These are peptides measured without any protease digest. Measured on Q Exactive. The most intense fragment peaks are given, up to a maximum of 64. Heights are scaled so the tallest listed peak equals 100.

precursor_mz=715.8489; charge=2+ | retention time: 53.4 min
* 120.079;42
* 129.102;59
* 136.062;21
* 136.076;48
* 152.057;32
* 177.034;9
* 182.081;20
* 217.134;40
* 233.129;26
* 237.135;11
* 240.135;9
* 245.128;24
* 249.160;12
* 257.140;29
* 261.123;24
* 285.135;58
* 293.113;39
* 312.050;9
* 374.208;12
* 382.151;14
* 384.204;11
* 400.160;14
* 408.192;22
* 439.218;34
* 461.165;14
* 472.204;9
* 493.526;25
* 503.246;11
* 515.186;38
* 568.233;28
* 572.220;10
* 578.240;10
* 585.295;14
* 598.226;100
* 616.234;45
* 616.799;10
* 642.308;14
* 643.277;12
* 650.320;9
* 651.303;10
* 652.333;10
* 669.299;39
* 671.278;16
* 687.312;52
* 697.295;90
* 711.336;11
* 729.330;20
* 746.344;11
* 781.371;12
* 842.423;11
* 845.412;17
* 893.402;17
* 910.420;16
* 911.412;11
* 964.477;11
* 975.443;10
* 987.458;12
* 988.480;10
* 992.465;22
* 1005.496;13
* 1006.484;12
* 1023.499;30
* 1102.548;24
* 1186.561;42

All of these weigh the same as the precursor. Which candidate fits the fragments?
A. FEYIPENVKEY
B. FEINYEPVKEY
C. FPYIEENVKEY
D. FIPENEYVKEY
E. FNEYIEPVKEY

C, which is FPYIEENVKEY. Count the b and y ions that match: 8 for A, 5 for B, 13 for C, 5 for D and 6 for E.

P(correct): 99%
Assigned peaks: 182.08 y1 | 439.22 y3 | 652.33 y5 | 781.37 y6 | 910.42 y7 | 1023.50 y8 | 1186.56 y9 | 642.31 y10++ | 245.13 b2 | 408.19 b3 | 650.32 b5 | 893.40 b7 | 992.47 b8 | 293.11 y2-H2O | 1005.50 y8-H2O | 503.25 y8-H2O++ | 975.44 b8-NH3 | 1102.55 b9-H2O | 616.80 b10-NH3++ | 217.13 a2 | 964.48 a8 | 374.21 internal PYI | 472.20 internal EENV | 120.08 F immonium | 136.08 Y immonium